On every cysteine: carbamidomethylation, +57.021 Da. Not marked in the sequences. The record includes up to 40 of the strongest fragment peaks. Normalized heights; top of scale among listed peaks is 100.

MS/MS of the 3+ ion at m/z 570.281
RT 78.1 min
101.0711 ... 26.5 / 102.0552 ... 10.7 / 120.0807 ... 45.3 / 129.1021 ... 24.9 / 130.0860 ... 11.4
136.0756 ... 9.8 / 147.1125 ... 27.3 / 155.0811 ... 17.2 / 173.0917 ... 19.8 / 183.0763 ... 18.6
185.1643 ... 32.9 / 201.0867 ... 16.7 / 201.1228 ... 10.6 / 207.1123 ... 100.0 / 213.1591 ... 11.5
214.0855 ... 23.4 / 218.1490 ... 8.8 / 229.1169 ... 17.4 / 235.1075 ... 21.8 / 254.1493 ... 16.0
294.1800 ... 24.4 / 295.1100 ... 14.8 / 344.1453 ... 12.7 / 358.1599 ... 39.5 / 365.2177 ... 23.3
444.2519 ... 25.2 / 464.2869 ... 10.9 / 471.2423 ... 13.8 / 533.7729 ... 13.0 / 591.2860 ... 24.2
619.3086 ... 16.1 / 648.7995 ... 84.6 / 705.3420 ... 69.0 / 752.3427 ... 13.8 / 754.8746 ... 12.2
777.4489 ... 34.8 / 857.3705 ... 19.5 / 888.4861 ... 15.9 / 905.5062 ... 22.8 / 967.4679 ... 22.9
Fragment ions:
y11++	648.80
y12++	705.34
imm. F	120.08
internal VI-CO	185.16
y1	147.11
y1-H2O	129.10
y2	294.18
y10++	591.29
y8	967.47
a2	173.09
b2-H2O	183.08
internal ID	229.12
b2	201.09
y6	752.34
y9++	533.77
internal IDD	344.15
y13++	754.87
internal VI	213.16
y1-NH3	130.09
a1	102.06
internal ID-CO	201.12
Possible sequences:
  EAVIDDVSKEAEEFK, 99%
PTMs: none | Molecular formula: C74H117N17O29 | Calculated monoisotopic mass: 1707.8203 Da | Bond coverage: 9 of 14 | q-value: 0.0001 | From protein: Uncharacterized protein (AXG93_2189s1310, A0A176WQV7) | Precursor neutral mass: 1707.821 Da | Order not fixed by the main ion series: E1-A2, S8-K9, E10-E13
Likely interfering peptide: SFQAELVFAK (2+), giving y2 218.15, b2 235.11, y3 365.22, y4 464.29, y7 777.45, y8 905.51

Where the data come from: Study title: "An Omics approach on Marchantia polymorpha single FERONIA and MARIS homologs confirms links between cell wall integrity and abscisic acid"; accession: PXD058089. Sample organism: Marchantia polymorpha. Conditions of this sample: run type: fraction series; material: thallus with rhizoids; pooled conditions: Tak-1, Tak-2, Mpfer-1, Mpmri-1; extract: strong cation exchange fractionation; fraction: SCX fraction 5. Protease for the digest: trypsin. How were the spectra acquired? On Q Exactive Plus, using HCD.